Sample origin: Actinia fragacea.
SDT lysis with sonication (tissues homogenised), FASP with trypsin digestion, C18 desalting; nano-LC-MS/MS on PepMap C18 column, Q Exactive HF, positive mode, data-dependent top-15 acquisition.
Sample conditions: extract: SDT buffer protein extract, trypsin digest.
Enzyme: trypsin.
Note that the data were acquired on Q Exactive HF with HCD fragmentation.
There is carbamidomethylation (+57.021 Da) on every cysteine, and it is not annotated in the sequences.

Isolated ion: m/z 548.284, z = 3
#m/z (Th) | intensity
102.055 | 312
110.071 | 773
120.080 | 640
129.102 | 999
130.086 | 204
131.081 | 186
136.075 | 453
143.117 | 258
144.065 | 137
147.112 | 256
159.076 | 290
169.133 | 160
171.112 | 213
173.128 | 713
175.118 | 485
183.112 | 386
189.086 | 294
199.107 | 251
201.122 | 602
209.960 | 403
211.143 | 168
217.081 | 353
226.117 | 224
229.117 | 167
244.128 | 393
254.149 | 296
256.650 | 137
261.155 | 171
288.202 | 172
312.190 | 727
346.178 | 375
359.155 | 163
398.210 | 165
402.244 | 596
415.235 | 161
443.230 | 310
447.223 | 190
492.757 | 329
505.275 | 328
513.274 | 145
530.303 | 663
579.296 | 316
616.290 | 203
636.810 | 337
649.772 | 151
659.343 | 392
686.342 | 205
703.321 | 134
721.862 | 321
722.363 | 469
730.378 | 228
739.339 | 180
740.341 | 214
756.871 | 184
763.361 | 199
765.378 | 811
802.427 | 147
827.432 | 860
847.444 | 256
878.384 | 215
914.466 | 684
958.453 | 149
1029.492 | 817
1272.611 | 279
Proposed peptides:
* ISAVDKDSPAEQGGLR (99%)
PTMs: none; Formula: C68H115N21O26; Intensity explained: 54%; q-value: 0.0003; Specificity: one end was not made by the enzyme
Annotated peaks: 827.432 [y8], 1029.492 [y10], 765.378 [y15 2+], 173.128 [a2], 914.466 [y9], 530.303 [y5], 201.122 [b2], 402.244 [y4], 175.118 [y1], 722.363 [y14 2+ iso1], 244.128 [internal DK], 659.343 [y6], 183.112 [b2-H2O], 636.810 [y12 2+], 721.862 [y14 2+], 579.296 [y11 2+], 102.055 [imm(E)], 254.149 [b3-H2O], 159.076 [internal SA], 1272.611 [y12], 143.117 [internal AV-CO], 730.378 [y7], 171.112 [internal AV], 686.342 [y13 2+], 131.081 [internal SA-CO], 756.871 [y15-NH3 2+], 288.202 [y2], 359.155 [internal DKD], 513.274 [y5-NH3]